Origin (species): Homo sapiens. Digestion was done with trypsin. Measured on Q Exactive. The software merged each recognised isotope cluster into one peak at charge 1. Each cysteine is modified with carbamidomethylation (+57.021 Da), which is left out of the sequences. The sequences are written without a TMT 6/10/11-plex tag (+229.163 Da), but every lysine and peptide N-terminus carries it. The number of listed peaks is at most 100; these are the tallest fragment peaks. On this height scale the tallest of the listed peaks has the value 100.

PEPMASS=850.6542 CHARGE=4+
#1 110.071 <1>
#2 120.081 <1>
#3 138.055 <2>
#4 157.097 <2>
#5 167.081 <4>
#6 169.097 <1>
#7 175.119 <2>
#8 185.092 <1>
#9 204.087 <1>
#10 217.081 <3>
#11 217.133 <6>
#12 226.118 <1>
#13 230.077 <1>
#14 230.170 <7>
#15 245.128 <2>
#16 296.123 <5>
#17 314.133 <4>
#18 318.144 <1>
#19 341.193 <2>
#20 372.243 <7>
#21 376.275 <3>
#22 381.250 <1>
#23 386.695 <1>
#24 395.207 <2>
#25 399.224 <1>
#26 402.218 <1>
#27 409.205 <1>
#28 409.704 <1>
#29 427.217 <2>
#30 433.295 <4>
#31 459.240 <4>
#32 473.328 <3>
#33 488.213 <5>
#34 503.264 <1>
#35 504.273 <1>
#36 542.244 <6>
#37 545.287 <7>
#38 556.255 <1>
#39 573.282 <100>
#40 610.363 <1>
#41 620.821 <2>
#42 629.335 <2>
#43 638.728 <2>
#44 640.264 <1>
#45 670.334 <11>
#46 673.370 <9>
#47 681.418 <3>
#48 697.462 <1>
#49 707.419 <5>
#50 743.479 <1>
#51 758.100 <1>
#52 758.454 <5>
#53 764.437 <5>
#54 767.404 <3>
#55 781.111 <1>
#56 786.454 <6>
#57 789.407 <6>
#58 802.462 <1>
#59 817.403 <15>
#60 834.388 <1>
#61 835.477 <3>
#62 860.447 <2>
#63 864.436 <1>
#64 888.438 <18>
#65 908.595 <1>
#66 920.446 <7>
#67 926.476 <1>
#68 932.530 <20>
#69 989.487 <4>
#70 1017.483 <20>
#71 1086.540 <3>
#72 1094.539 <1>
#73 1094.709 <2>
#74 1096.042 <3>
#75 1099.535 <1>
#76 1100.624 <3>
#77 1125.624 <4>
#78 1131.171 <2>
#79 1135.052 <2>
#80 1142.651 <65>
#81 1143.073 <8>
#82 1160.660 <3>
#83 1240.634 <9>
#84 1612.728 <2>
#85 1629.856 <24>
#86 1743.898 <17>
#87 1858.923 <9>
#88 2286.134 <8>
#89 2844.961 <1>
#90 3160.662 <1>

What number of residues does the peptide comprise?
A total of 28 residues.

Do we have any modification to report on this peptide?
Yes, specifically phosphorylation on S27.

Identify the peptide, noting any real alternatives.
DGGNPFAEPSELDNPFQDPAVIQHRPS[+79.9663]R, 99%

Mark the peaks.
175.119 y1; 1240.634 y10; 620.821 y10(2+); 402.218 b2; 459.240 b3; 573.282 b4; 670.334 b5; 817.403 b6; 888.438 b7; 1017.483 b8; 341.193 y3-H3PO4; 1142.651 y10-H3PO4; 1629.856 y14-H3PO4; 1743.898 y15-H3PO4; 1858.923 y16-H3PO4; 1094.539 y19-H3PO4(2+); 1143.073 y20-H3PO4(2+); 556.255 b4-NH3; 545.287 a4; 789.407 a6; 860.447 a7; 989.487 a8; 157.097 int PS-CO; 167.081 int PS-H2O; 169.097 int PA; 185.092 int PS; 217.081 int SE; 217.133 int PF-CO; 230.077 int DN; 245.128 int PF; 296.123 int EPS-H2O; 314.133 int EPS; 381.250 int PAVI; 427.217 int PSEL; 488.213 int PFQD; 542.244 int PSELD; 110.071 imm H; 120.081 imm F; 230.170 tag ion

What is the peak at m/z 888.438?
m/z 888.438 is identified as b7, representing the first 7 residues (DGGNPFA), charge 1+.

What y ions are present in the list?
y1 and y10.

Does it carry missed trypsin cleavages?
Missed sites: 0.